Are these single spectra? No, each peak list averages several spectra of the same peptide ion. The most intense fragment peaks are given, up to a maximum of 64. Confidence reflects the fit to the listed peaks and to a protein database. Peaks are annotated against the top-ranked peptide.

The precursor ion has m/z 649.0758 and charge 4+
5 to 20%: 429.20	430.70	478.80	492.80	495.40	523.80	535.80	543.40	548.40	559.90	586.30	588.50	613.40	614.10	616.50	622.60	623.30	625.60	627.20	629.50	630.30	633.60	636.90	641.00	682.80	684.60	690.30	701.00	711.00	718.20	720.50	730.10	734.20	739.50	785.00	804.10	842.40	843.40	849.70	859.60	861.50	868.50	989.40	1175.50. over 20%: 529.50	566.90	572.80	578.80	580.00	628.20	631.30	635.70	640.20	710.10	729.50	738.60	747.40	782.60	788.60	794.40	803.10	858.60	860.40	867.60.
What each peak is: 548.40 y5 | 720.50 y7 | 710.10 y13²⁺ | 738.60 y14²⁺ | 803.10 y15²⁺ | 867.60 y16²⁺ | 543.40 b5 | 690.30 b6 | 747.40 b7 | 860.40 b8 | 989.40 b9 | 1175.50 b11 | 631.30 y6-H2O | 842.40 b8-H2O | 843.40 b8-NH3 | 429.20 y4-H2O or y8²⁺ | 635.70 y18³⁺ or b12-H2O²⁺ | 718.20 y20³⁺ or b13²⁺ | 861.50 b8 13C
ID: VINDTFGIEEGLM[Oxidation]TTVHATTATQK - high
Formula: C111H181N29O40S | Explained intensity: 39% | Bonds covered: 9 of 23

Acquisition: The material is from Schizosaccharomyces pombe. Fragmented using CID. Fragments were measured at unit resolution, so match them within 0.5 m/z.